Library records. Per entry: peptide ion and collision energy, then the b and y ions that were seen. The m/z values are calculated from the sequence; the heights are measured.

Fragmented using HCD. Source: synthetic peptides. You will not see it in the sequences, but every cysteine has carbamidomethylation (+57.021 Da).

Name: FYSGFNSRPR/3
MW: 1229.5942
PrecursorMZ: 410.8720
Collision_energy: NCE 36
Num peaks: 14
175.119 329 y1
258.156 59 y4^2+
272.172 473 y2
311.139 27 b2
315.178 32 y5^2+
388.712 104 y6^2+
417.222 246 y7^2+
460.738 999 y8^2+
515.305 53 y4
542.270 208 y9^2+
629.348 69 y5
776.416 38 y6
833.438 44 y7
920.470 42 y8

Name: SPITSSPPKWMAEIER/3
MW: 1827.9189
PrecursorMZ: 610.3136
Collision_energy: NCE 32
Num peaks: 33
175.119 111 y1
185.092 339 b2
298.176 113 b3
304.162 22 y2
399.224 79 b4
417.246 77 y3
467.726 9 y7^2+
486.256 25 b5
531.774 43 y8^2+
541.287 7 b10^2+
546.288 83 y4
573.288 24 b6
580.300 115 y9^2+
617.325 274 y5
628.826 999 y10^2+
670.341 9 b7
672.342 171 y11^2+
706.848 28 b13^2+
715.858 138 y12^2+
748.366 292 y6
763.390 4 b14^2+
766.382 590 y13^2+
767.393 251 b8
822.924 249 y14^2+
871.451 16 y15^2+
895.488 13 b9
934.445 270 y7
1062.540 54 y8
1081.568 5 b10
1159.593 147 y9
1256.646 73 y10
1343.678 11 y11
1430.710 10 y12

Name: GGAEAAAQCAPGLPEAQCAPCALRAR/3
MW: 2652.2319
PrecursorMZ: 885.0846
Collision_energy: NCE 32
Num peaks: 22
175.119 148 y1
186.087 152 b3
246.156 22 y2
315.130 99 b4
386.167 173 b5
422.235 23 y7^2+
457.204 155 b6
528.241 89 b7
537.768 21 y9^2+
637.316 108 y11^2+
750.364 338 y13^2+
806.906 51 y14^2+
835.417 67 y15^2+
883.943 999 y16^2+
919.462 434 y17^2+
999.477 578 y18^2+
1063.506 396 y19^2+
1099.025 515 y20^2+
1134.543 325 y21^2+
1170.062 121 y22^2+
1273.625 28 y11
1499.721 56 y13

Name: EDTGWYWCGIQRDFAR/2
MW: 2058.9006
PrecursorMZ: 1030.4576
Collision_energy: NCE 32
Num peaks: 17
175.119 250 y1
245.077 22 b2
246.156 25 y2
393.224 397 y3
403.146 32 b4
508.251 54 y4
589.225 61 b5
654.817 39 y10^2+
736.349 58 y11^2+
752.289 34 b6
829.388 36 y12^2+
857.899 25 y13^2+
908.423 999 y14^2+
965.936 85 y15^2+
1308.627 44 y10
1552.664 17 b12
1667.691 122 b13

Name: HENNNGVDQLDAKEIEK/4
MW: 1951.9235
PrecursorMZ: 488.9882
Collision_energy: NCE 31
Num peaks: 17
147.113 472 y1
267.109 170 b2
276.155 80 y2
305.122 51 b5^2+
333.633 171 b6^2+
359.211 242 y6^2+
473.266 218 y8^2+
495.195 413 b4
518.282 182 y4
537.295 73 y9^2+
594.809 999 y10^2+
644.343 245 y11^2+
666.259 300 b6
672.854 262 y12^2+
717.414 86 y6
832.441 314 y7
945.525 285 y8

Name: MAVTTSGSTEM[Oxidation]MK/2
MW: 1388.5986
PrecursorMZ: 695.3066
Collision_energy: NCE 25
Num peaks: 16
147.113 123 y1
203.085 871 b2
302.153 570 b3
403.201 216 b4
425.189 84 y3
554.231 62 y4
594.268 227 y11^2+
655.279 70 y5
735.334 71 b8
742.311 174 y6
799.332 703 y7
886.365 906 y8
987.412 792 y9
1088.460 999 y10
1187.528 257 y11
1258.565 84 y12

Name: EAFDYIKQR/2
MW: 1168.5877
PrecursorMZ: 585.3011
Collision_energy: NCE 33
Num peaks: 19
175.119 292 y1
201.087 414 b2
272.682 24 y4^2+
303.178 356 y2
348.155 32 b3
354.214 348 y5^2+
411.727 311 y6^2+
431.272 999 y3
463.182 80 b4
485.261 669 y7^2+
520.780 296 y8^2+
544.357 806 y4
626.246 42 b5
707.420 934 y5
739.330 9 b6
822.447 974 y6
969.515 565 y7
995.483 9 b8
1040.552 60 y8

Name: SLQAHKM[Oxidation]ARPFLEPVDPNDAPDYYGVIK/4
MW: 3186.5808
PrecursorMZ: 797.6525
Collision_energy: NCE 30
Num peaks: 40
147.113 86 y1
201.123 59 b2
260.197 106 y2
329.182 70 b3
359.265 18 y3
400.219 50 b4
416.287 112 y4
466.255 20 b12^3+
477.750 354 y8^2+
513.269 26 y9^2+
520.277 31 b9^2+
537.278 88 b5
541.621 16 b14^3+
579.350 94 y5
642.338 39 b11^2+
665.373 70 b6
676.330 142 y12^2+
683.351 19 b18^3+
698.880 87 b12^2+
721.693 47 b19^3+
742.413 181 y6
763.401 656 b13^2+
811.927 98 b14^2+
831.904 19 y15^2+
841.746 111 y22^3+
857.440 184 y7
861.461 313 b15^2+
884.444 23 y23^3+
918.975 999 b16^2+
954.493 925 y8
967.501 27 b17^2+
1025.530 163 y9
1039.547 27 b9
1082.036 64 b19^2+
1117.555 79 b20^2+
1140.557 94 y10
1254.600 60 y11
1351.653 31 y12
1466.680 22 y13
1525.794 18 b13

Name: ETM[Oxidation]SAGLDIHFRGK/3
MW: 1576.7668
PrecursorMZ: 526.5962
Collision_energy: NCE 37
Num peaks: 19
147.113 146 y1
204.134 50 y2
231.098 37 b2
322.685 559 y5^2+
360.235 174 y3
379.227 372 y6^2+
436.741 315 y7^2+
493.283 196 y8^2+
507.304 891 y4
521.793 648 y9^2+
557.312 356 y10^2+
600.828 354 y11^2+
644.363 999 y5
674.346 46 y12^2+
757.447 396 y6
872.474 590 y7
985.558 134 y8
1042.579 285 y9
1113.616 33 y10

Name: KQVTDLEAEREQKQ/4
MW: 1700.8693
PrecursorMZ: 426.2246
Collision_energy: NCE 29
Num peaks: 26
147.076 999 y1
229.142 22 b4^2+
257.161 74 b2
275.171 107 y2
286.656 15 b5^2+
343.198 57 b6^2+
344.690 61 y5^2+
356.229 265 b3
377.532 17 y9^3+
403.230 81 y3
409.212 351 y6^2+
444.730 993 y7^2+
457.277 97 b4
509.252 784 y8^2+
519.274 47 b13^3+
525.265 24 y13^3+
532.273 30 y4
565.794 170 y9^2+
572.304 987 b5
585.809 32 b10^2+
623.307 139 y10^2+
685.388 194 b6
688.374 42 y5
817.416 44 y6
888.453 59 y7
1017.496 22 y8

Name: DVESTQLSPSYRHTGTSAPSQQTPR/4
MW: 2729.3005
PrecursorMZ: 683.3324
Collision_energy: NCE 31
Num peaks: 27
215.103 996 b2
251.143 52 y4^2+
272.172 163 y2
344.145 303 b3
373.219 334 y3
407.214 895 y7^2+
431.177 82 b4
501.278 568 y4
629.337 333 y5
653.321 153 y18^3+
716.369 448 y6
733.702 120 y20^3+
762.387 100 y14^2+
767.384 190 y21^3+
773.368 126 b7
796.395 483 y22^3+
813.421 764 y7
839.409 999 y23^3+
843.919 244 y15^2+
887.435 112 y16^2+
935.961 996 y17^2+
959.451 327 b18^2+
971.490 170 y9
979.477 880 y18^2+
1036.019 423 y19^2+
1051.493 116 b20^2+
1100.049 177 y20^2+